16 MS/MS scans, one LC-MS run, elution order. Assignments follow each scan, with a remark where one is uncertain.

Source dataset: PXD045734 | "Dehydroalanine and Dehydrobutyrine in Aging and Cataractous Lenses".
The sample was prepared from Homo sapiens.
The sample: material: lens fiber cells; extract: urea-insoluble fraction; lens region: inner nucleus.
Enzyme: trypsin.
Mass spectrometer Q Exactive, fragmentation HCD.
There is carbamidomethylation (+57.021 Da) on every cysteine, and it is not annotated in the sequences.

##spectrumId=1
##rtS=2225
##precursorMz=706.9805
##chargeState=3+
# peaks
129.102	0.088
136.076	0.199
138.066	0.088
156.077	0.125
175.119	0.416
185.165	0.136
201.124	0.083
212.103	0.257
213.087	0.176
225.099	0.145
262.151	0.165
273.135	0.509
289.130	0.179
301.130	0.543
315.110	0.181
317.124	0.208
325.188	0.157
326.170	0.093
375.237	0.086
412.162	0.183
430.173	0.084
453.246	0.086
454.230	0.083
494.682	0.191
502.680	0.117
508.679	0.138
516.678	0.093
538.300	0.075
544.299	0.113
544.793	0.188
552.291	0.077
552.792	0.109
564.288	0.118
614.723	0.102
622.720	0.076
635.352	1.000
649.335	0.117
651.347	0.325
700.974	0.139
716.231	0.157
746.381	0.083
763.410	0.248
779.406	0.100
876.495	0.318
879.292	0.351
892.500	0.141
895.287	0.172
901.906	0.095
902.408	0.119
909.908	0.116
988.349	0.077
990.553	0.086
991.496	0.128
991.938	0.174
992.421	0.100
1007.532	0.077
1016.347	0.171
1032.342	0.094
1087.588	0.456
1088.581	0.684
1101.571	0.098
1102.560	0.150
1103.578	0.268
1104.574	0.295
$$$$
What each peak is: [(175.119, "y1 +R"), (262.151, "y2 +S"), (375.237, "y3 +L"), (538.300, "y4 +Y"), (635.352, "y5 +P"), (763.410, "y6 +Q"), (876.495, "y7 +L"), (1087.588, "y9 +PN"), (544.299, "y9^2"), (909.908, "y15^2"), (301.130, "b2 +HY"), (430.173, "b3 +E"), (879.292, "b7"), (1032.342, "b8 +H(ox)"), (516.678, "b8^2"), (746.381, "y6-17"), (412.162, "b3-18"), (273.135, "a2"), (700.974, "parent-18^3"), (201.124, "int. LS"), (212.103, "int. PN"), (325.188, "int. PNL"), (453.246, "int. PNLQ"), (136.076, "immonium Y")]
Proposed sequence: HYECSSDH(ox)PNLQPYLSR (65%) / HYECSSDHP(ox)NLQPYLSR (10%)
Same sequence; the site is what is uncertain.
Precursor neutral mass: 2117.920 Da

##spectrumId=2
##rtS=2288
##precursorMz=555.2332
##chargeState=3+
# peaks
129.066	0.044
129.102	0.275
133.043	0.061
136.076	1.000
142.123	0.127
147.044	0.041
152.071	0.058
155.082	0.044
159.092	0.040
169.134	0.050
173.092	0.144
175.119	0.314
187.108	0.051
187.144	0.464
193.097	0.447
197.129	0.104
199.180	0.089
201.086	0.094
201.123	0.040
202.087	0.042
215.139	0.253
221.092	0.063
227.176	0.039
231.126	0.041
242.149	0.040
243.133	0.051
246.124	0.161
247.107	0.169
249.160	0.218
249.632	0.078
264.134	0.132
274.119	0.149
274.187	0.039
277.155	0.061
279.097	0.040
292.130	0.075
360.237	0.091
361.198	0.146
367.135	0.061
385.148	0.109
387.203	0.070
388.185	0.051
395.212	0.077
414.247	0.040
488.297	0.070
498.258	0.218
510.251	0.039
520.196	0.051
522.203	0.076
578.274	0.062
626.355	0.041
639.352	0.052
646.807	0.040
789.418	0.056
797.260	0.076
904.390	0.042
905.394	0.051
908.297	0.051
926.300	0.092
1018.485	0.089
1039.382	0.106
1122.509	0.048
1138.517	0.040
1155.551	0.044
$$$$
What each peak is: [(385.148, "y4"), (522.203, "y5 +H"), (797.260, "y7 +CD"), (926.300, "y8 +E"), (1039.382, "y9 +L"), (520.196, "y9^2"), (221.092, "b2 +GY"), (367.135, "y4-18"), (908.297, "y8-18"), (193.097, "a2"), (133.043, "immonium C(cam)"), (136.076, "immonium Y")]
Proposed sequence: GYQYILECDHHGGD (90%)
Matched intensity: 31%; Protein's organism: Homo sapiens; Precursor neutral mass: 1662.678 Da; Peptide ends: one end was not made by the enzyme

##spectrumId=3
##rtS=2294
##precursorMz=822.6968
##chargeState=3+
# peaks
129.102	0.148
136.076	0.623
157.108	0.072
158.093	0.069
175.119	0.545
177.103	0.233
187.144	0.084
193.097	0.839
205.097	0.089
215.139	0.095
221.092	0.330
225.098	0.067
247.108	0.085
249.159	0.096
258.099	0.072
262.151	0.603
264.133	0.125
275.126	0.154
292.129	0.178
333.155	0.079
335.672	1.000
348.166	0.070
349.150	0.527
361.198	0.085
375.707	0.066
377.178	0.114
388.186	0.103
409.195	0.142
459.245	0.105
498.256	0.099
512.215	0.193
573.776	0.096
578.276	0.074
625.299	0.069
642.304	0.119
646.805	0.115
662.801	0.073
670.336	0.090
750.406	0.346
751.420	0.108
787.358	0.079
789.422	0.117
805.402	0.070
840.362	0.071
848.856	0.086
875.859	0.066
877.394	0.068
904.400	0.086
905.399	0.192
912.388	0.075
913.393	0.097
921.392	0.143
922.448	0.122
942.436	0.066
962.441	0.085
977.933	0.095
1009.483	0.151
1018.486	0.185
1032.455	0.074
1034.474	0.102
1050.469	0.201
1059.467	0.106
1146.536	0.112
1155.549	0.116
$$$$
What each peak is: no assignments
Proposed sequence: none found
Precursor neutral mass: 2465.069 Da

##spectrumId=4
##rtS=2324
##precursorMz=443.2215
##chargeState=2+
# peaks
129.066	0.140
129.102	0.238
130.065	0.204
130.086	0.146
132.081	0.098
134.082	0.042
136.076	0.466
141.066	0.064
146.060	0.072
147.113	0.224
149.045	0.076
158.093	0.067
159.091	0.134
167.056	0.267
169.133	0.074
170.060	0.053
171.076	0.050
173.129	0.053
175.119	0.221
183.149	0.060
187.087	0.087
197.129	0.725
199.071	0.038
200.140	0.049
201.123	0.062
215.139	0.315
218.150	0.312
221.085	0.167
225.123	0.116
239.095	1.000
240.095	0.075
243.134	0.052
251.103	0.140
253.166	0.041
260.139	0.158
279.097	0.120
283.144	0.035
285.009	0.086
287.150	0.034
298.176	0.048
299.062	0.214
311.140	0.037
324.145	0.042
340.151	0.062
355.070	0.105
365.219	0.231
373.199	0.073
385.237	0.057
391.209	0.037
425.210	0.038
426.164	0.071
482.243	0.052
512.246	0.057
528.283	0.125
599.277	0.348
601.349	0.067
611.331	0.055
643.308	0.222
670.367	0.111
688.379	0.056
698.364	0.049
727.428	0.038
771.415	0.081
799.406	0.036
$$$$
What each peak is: [(147.113, "y1 +K"), (218.150, "y2 +A"), (365.219, "y3 +F"), (528.283, "y4 +Y"), (643.308, "y5 +N(deam)"), (243.134, "b2 +EL"), (129.102, "y1-18"), (130.086, "y1-17"), (200.140, "y2-18"), (201.123, "y2-17"), (225.123, "b2-18"), (340.151, "b3-18"), (215.139, "a2"), (426.164, "int. N(deam)YF"), (136.076, "immonium Y")]
Proposed sequence: ELN(deam)YFAK (65%) / ELDYFAK (30%)
The fragments do not clearly separate these candidates.
Precursor neutral mass: 884.428 Da

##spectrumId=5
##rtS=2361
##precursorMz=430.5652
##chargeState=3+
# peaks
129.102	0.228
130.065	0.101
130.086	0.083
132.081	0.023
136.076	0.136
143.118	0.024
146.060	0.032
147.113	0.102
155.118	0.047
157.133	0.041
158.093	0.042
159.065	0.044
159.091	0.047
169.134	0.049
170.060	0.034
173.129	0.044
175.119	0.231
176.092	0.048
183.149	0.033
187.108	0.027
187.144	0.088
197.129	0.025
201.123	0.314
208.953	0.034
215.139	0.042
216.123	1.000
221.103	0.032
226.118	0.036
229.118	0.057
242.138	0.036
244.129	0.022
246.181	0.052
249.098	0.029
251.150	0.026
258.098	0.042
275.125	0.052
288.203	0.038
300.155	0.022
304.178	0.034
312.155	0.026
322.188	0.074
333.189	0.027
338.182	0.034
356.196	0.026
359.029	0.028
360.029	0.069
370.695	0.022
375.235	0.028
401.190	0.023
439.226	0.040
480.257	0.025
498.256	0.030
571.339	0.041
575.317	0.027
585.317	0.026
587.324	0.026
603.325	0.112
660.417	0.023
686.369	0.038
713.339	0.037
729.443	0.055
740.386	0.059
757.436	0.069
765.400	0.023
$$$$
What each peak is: [(175.119, "y1 +R"), (288.203, "y2 +I"), (603.325, "y4 +PW(diox)"), (740.386, "y5 +H"), (370.695, "y5^2"), (439.226, "y6^2 +H"), (229.118, "b2 +DI"), (300.155, "b3 +A"), (158.093, "y1-17"), (585.317, "y4-18"), (201.123, "a2"), (322.188, "int. AIH"), (159.091, "immonium W")]
Proposed sequence: DIAIHHPW(diox)IR (85%)
Matched intensity: 25%; Protein's organism: Homo sapiens; Precursor neutral mass: 1288.674 Da

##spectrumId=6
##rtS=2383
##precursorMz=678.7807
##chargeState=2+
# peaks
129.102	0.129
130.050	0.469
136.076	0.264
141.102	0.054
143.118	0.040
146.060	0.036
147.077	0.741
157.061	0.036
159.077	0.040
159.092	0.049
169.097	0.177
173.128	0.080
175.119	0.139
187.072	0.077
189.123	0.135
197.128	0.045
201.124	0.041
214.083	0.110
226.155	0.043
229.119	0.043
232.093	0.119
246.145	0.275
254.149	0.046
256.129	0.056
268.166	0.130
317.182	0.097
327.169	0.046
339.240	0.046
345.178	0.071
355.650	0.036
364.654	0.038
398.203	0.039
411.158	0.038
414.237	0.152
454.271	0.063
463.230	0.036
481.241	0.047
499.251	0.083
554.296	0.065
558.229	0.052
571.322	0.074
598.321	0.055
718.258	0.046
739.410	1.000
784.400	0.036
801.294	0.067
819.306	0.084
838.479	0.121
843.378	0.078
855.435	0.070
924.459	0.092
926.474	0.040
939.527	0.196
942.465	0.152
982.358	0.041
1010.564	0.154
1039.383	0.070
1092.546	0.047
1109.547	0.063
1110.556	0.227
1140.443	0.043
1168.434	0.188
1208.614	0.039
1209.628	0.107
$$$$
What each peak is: [(189.123, "y2 +LG"), (411.158, "b4"), (558.229, "b5 +F"), (718.258, "b6 +C"), (819.306, "b7 +T"), (982.358, "b8 +Y"), (1039.383, "b9 +G"), (1168.434, "b10 +E"), (801.294, "b7-18"), (1140.443, "a10"), (136.076, "immonium Y")]
Proposed sequence: HSGEFCTYGELG (90%)
Matched intensity: 14%; Protein's organism: Homo sapiens; Precursor neutral mass: 1355.547 Da; Peptide ends: one end was not made by the enzyme

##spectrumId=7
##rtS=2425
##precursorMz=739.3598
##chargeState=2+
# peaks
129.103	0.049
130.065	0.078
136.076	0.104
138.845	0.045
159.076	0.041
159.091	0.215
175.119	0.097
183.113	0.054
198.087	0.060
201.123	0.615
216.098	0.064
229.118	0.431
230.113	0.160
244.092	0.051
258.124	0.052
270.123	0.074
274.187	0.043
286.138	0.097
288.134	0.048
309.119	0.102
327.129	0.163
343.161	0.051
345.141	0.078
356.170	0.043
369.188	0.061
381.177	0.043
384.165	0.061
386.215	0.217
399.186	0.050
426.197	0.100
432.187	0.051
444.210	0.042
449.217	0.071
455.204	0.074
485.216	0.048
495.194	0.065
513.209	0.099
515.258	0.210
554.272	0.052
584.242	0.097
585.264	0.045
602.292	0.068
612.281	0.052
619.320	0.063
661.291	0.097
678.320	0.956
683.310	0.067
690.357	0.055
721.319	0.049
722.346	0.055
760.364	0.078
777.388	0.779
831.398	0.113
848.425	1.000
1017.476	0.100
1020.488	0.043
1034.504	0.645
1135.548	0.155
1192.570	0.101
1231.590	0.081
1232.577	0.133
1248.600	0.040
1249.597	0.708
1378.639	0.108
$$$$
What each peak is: [(230.113, "y2 +PN"), (386.215, "y3 +R"), (515.258, "y4 +E"), (678.320, "y5 +Y"), (777.388, "y6 +V"), (848.425, "y7 +A"), (1034.504, "y8 +W"), (1135.548, "y9 +T"), (1192.570, "y10 +G"), (1249.597, "y11 +G"), (1378.639, "y12 +E"), (229.118, "b2 +VE"), (286.138, "b3 +G"), (343.161, "b4 +G"), (444.210, "b5 +T"), (1248.600, "b11"), (369.188, "y3-17"), (661.291, "y5-17"), (760.364, "y6-17"), (831.398, "y7-17"), (1017.476, "y8-17"), (1232.577, "y11-17"), (426.197, "b5-18"), (612.281, "b6-18"), (683.310, "b7-18"), (201.123, "a2"), (159.076, "int. GT"), (198.087, "int. GGT-18"), (216.098, "int. GGT"), (244.092, "int. EGG"), (258.124, "int. WA"), (270.123, "int. TW-18"), (288.134, "int. TW"), (345.141, "int. EGGT"), (449.217, "int. YER"), (136.076, "immonium Y"), (159.091, "immonium W")]
Proposed sequence: VEGGTWAVYERPN (99%)
Matched intensity: 82%; Protein's organism: Homo sapiens; Precursor neutral mass: 1476.705 Da; Peptide ends: one end was not made by the enzyme

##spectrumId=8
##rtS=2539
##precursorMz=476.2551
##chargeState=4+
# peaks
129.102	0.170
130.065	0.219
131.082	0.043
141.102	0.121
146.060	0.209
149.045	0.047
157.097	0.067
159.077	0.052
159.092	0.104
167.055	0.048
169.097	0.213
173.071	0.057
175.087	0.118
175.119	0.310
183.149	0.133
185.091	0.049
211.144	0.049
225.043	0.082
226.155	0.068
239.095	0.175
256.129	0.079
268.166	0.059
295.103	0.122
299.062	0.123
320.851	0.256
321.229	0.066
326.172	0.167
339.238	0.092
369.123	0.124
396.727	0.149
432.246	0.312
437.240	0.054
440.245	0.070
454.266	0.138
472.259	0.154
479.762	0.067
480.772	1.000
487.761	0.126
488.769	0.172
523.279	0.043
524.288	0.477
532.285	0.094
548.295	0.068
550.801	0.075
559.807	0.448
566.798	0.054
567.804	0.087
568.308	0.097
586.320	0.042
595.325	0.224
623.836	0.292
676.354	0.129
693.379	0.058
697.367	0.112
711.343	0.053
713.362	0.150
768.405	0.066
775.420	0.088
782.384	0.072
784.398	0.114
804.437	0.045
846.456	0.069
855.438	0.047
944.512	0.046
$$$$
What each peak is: [(175.119, "y1 +R"), (693.379, "y5"), (396.727, "y6^2 +V"), (432.246, "y7^2 +A"), (480.772, "y8^2 +P"), (320.851, "y8^3"), (524.288, "y9^2 +S"), (559.807, "y10^2 +A"), (595.325, "y11^2 +A"), (623.836, "y12^2 +G"), (782.384, "y14^2 +DW(ox)"), (226.155, "b2 +KP"), (339.238, "b3 +I"), (454.266, "b4 +D"), (713.362, "b6 +W(ox)G"), (784.398, "b7 +A"), (855.438, "b8 +A"), (548.295, "y4-17"), (676.354, "y5-17"), (775.420, "y6-17"), (846.456, "y7-17"), (472.259, "y8-17^2"), (550.801, "y10-18^2"), (586.320, "y11-18^2"), (321.229, "b3-18"), (437.240, "b4-17"), (131.082, "int. AS-28"), (141.102, "int. PA-28"), (157.097, "int. SP-28"), (159.077, "int. AS"), (169.097, "int. PA"), (183.149, "int. PI-28"), (185.091, "int. SP"), (211.144, "int. PI"), (256.129, "int. ASP"), (268.166, "int. PAV"), (326.172, "int. PID"), (159.092, "immonium W")]
Proposed sequence: KPIDW(ox)GAASPAVQSFRR (75%)
Precursor neutral mass: 1900.991 Da

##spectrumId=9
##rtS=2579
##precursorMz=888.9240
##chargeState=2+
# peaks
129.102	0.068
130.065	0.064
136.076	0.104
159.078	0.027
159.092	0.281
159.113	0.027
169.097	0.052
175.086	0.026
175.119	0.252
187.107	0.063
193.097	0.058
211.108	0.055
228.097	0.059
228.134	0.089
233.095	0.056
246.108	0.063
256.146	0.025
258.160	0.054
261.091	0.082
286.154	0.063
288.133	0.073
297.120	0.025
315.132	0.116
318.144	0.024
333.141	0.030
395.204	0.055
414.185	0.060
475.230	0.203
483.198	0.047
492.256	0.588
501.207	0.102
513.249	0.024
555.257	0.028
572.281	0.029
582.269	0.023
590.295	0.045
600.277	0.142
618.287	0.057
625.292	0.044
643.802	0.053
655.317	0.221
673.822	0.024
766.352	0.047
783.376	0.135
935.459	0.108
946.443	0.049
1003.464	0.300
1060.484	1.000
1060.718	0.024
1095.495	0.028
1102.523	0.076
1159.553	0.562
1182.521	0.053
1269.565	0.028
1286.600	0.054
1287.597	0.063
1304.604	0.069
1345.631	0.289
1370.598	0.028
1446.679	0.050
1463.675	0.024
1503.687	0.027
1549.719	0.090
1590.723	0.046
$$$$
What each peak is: [(175.119, "y1 +R"), (395.204, "y3 +GY"), (492.256, "y4 +P"), (655.317, "y5 +Y"), (783.376, "y6 +Q"), (946.443, "y7 +Y"), (1003.464, "y8 +G"), (1102.523, "y9 +V"), (1304.604, "y10 +W(ox)"), (1549.719, "y13 +SGT"), (228.134, "b2 +VQ"), (475.230, "y4-17"), (766.352, "y6-17"), (211.108, "b2-17"), (228.097, "int. SGT-18"), (246.108, "int. SGT"), (318.144, "int. YPG"), (136.076, "immonium Y"), (159.092, "immonium W")]
Proposed sequence: VQSGTW(ox)VGYQYPGYR (75%)
Precursor neutral mass: 1775.833 Da

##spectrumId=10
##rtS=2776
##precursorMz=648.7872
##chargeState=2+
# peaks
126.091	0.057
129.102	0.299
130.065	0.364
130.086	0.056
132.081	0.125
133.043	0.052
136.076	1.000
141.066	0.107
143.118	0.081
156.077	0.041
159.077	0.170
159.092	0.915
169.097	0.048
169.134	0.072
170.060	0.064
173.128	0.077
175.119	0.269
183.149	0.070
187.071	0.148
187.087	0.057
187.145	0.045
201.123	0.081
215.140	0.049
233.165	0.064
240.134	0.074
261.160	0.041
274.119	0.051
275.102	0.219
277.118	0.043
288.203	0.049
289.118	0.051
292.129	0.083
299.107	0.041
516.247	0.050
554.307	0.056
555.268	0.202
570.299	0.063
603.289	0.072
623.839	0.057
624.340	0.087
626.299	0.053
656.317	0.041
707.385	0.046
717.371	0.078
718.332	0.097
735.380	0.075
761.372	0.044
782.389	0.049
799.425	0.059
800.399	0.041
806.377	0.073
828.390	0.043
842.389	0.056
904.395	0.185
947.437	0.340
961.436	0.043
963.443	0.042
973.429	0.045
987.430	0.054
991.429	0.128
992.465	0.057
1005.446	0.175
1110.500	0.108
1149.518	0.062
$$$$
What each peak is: [(947.437, "y7"), (1110.500, "y8 +Y"), (187.071, "b2 +GE"), (603.289, "b5 +YPR"), (904.395, "b7 +WD"), (991.429, "b8 +S"), (159.077, "a2"), (274.119, "int. SW"), (555.268, "int. PRWD"), (136.076, "immonium Y"), (159.092, "immonium W")]
Proposed sequence: GEYPRWDSWT (99%)
Matched intensity: 44%; Protein's organism: Homo sapiens; Precursor neutral mass: 1295.560 Da; Peptide ends: one end was not made by the enzyme

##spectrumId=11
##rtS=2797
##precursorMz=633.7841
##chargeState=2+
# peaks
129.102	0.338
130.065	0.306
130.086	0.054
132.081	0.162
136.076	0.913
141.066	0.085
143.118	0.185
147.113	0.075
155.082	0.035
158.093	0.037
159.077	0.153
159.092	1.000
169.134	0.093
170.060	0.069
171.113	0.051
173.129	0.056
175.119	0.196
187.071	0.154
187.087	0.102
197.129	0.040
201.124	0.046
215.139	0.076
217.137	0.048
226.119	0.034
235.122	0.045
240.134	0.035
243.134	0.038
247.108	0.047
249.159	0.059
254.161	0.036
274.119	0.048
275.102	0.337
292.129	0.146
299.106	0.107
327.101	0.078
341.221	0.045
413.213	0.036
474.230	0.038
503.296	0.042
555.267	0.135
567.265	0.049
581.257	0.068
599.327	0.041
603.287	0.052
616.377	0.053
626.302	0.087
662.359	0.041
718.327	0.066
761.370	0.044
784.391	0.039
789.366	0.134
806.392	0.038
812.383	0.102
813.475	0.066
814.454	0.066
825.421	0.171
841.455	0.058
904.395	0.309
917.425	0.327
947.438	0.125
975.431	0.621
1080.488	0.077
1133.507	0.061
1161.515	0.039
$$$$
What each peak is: [(292.129, "y2 +WS"), (917.425, "y7"), (1080.488, "y8 +Y"), (187.071, "b2 +GE"), (603.287, "b5 +YPR"), (789.366, "b6 +W"), (904.395, "b7 +D"), (975.431, "b8 +A"), (1161.515, "b9 +W"), (581.257, "b9^2"), (274.119, "y2-18"), (159.077, "a2"), (761.370, "a6"), (947.438, "a8"), (254.161, "int. PR"), (555.267, "int. PRWD"), (626.302, "int. PRWDA"), (812.383, "int. PRWDAW"), (136.076, "immonium Y"), (159.092, "immonium W")]
Proposed sequence: GEYPRWDAWS (99%)
Matched intensity: 55%; Protein's organism: Homo sapiens; Precursor neutral mass: 1265.554 Da; Peptide ends: one end was not made by the enzyme

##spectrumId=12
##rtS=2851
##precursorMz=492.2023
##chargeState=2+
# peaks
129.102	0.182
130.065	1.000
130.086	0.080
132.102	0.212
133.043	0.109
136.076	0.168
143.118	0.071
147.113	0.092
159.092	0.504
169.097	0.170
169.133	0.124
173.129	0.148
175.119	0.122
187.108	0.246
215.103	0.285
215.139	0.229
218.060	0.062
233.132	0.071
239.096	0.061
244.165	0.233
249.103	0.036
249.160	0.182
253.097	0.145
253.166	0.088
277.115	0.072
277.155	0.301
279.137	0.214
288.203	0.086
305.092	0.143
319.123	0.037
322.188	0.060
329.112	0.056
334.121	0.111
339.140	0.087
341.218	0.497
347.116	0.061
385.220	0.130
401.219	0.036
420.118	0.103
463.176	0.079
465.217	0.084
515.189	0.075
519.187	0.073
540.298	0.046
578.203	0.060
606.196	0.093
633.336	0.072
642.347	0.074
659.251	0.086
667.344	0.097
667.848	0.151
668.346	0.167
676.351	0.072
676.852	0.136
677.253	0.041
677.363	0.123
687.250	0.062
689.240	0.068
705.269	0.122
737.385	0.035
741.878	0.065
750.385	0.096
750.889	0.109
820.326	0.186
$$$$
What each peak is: [(132.102, "y1 +L"), (279.137, "y2 +M(ox)"), (465.217, "y3 +W"), (215.103, "b2 +VD"), (519.187, "b5 +SGC"), (705.269, "b6 +W"), (215.139, "y2-64"), (401.219, "y3-64"), (820.326, "y7-64"), (687.250, "b6-18"), (187.108, "a2"), (305.092, "int. SGC"), (420.118, "int. DSGC"), (133.043, "immonium C(cam)"), (159.092, "immonium W")]
Proposed sequence: VDSGCWM(ox)L (55%)
Precursor neutral mass: 982.390 Da

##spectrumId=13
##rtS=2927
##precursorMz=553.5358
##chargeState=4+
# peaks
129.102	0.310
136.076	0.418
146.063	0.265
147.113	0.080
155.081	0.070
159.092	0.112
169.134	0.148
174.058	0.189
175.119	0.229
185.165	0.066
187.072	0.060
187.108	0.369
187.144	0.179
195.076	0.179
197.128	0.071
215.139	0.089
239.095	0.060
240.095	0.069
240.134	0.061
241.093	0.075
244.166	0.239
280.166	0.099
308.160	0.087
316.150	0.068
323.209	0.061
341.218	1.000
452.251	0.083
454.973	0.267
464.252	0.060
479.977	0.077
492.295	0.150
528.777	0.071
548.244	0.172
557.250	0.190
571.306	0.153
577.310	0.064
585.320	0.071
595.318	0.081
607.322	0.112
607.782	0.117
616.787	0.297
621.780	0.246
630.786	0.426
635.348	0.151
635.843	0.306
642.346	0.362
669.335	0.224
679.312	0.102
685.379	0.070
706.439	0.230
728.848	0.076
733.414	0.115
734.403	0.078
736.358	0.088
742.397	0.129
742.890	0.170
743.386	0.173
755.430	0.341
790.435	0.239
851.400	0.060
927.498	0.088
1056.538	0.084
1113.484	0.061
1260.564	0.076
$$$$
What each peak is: [(147.113, "y1 +K"), (244.166, "y2 +P"), (341.218, "y3 +P"), (571.306, "y5 +TE"), (642.346, "y6 +A"), (755.430, "y7 +L"), (557.250, "b9^2"), (1260.564, "b10 +F"), (630.786, "b10^2"), (679.312, "b11^2 +P"), (728.848, "b12^2 +V"), (129.102, "y1-18"), (323.209, "y3-18"), (452.251, "y4-18"), (548.244, "b9-18^2"), (621.780, "b10-18^2"), (159.092, "immonium W")]
Proposed sequence: DKQW(diox)HLEGSFPVLATEPPK (80%)
Precursor neutral mass: 2210.114 Da

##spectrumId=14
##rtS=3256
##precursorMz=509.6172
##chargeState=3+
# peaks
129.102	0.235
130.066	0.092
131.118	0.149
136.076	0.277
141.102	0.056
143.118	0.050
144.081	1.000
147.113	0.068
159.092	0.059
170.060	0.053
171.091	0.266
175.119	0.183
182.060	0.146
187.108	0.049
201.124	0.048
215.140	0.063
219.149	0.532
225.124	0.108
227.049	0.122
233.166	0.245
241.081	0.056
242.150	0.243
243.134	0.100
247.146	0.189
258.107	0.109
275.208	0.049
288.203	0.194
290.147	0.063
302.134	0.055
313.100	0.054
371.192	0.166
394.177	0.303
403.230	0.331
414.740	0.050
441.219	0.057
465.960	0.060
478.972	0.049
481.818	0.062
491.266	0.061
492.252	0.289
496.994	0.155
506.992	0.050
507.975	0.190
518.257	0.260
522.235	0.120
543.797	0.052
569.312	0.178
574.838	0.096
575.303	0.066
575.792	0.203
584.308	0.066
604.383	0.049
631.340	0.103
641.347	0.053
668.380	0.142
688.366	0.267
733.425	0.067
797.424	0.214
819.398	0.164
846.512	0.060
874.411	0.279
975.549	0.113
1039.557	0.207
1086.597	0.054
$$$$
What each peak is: [(147.113, "y1 +K"), (275.208, "y2 +K"), (569.312, "y4 +FM(ox)"), (668.380, "y5 +V"), (797.424, "y6 +E"), (1039.557, "y8 +Q(deam)L"), (584.308, "y9^2 +Q"), (247.146, "b2 +VF"), (129.102, "y1-18"), (604.383, "y5-64"), (733.425, "y6-64"), (846.512, "y7-64"), (975.549, "y8-64"), (575.303, "y9-18^2"), (575.792, "y9-17^2"), (219.149, "a2"), (371.192, "int. LQQ(deam)"), (394.177, "int. VFM(ox)")]
Proposed sequence: VFLQQ(deam)LEVFM(ox)KK (85%) / VFLQ(deam)QLEVFM(ox)KK (10%)
Same sequence; the site is what is uncertain.
Matched intensity: 30%; Protein's organism: Homo sapiens; Precursor neutral mass: 1525.830 Da

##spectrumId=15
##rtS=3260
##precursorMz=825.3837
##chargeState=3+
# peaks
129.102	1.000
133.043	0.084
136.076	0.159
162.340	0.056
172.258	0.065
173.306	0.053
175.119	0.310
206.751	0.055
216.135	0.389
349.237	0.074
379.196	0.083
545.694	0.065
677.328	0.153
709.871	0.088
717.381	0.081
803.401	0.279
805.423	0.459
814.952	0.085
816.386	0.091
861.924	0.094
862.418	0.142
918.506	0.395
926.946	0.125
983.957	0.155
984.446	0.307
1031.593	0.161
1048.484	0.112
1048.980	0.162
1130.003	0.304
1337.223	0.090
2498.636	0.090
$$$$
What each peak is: [(175.119, "y1 +R"), (677.328, "y5"), (805.423, "y6 +K"), (918.506, "y7 +L"), (1031.593, "y8 +L"), (717.381, "y11^2 +CQ(deam)L"), (861.924, "y13^2 +CE"), (983.957, "y15^2 +N(deam)E"), (1048.484, "y16^2 +E"), (1130.003, "y17^2 +Y"), (216.135, "b2 +SK"), (379.196, "b3 +Y"), (133.043, "immonium C(cam)"), (136.076, "immonium Y"), (862.418, "y13^2 isotope"), (1048.980, "y16^2 isotope")]
Proposed sequence: SKYEN(deam)ECECQ(deam)LLLKEMLER (90%)
Matched intensity: 56%; Protein's organism: Homo sapiens; Precursor neutral mass: 2473.129 Da

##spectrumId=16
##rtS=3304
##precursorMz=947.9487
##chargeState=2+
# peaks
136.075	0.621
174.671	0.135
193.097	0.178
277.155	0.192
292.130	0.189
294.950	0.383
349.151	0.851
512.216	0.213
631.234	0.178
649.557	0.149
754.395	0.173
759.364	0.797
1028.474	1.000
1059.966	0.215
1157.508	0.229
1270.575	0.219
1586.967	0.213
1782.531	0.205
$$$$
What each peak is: [(759.364, "y5"), (1028.474, "y8 +PGD"), (1157.508, "y9 +E"), (1270.575, "y10 +L"), (349.151, "b3 +GYQ"), (512.216, "b4 +Y"), (193.097, "a2"), (277.155, "int. YL"), (292.130, "int. YQ"), (136.075, "immonium Y")]
Proposed sequence: GYQYLLEPGDFRHWN (90%)
Matched intensity: 73%; Protein's organism: Homo sapiens; Precursor neutral mass: 1893.883 Da; Peptide ends: one end was not made by the enzyme